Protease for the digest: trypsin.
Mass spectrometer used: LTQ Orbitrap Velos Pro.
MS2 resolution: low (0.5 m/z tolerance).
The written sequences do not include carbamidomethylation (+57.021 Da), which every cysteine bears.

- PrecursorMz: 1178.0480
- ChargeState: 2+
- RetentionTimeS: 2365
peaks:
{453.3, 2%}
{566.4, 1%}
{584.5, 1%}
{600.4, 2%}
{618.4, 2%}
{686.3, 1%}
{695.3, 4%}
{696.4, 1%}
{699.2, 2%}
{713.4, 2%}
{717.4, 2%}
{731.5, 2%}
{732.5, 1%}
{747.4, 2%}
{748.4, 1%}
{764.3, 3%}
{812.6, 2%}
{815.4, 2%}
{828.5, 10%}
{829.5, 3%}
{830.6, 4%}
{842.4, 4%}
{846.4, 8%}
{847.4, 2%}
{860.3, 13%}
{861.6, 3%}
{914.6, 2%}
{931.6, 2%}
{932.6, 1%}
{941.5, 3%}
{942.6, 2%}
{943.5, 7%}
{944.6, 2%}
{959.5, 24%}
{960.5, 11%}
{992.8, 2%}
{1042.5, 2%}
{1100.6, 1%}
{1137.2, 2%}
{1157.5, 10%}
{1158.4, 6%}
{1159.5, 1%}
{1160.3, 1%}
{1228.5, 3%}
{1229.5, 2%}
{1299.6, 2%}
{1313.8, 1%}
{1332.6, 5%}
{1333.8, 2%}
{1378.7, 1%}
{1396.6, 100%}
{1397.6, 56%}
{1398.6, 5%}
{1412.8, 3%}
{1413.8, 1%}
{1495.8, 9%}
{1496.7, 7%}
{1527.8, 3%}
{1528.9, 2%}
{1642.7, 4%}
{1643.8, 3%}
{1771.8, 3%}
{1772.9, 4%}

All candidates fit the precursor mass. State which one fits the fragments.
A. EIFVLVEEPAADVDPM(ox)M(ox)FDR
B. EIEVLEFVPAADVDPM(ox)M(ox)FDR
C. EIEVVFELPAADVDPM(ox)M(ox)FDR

EIEVLEFVPAADVDPM(ox)M(ox)FDR, choice B. How many b and y ions match? 16 for A, 22 for B and 19 for C.

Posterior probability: 99%
Interpreted peaks:
| m/z | ion |
|---|---|
| 453.3 | b4-H2O |
| 695.3 | b6-H2O |
| 696.4 | b6-H2O+i |
| 731.5 | y5 |
| 732.5 | y5+i |
| 828.5 | y6 |
| 829.5 | y6+i |
| 842.4 | b7-H2O |
| 860.3 | b7 |
| 931.6 | a8 |
| 941.5 | b8-H2O |
| 942.6 | b8-H2O+i |
| 943.5 | y7 |
| 944.6 | y7+i |
| 959.5 | b8 |
| 960.5 | b8+i |
| 1042.5 | y8 |
| 1157.5 | y9 |
| 1158.4 | y9+i |
| 1228.5 | y10 |
| 1229.5 | y10+i |
| 1396.6 | y12 |
| 1397.6 | y12+i |
| 1412.8 | b13 |
| 1413.8 | b13+i |
| 1495.8 | y13 |
| 1496.7 | y13+i |
| 1527.8 | b14 |
| 1528.9 | b14+i |
| 1642.7 | y14 |
| 1643.8 | y14+i |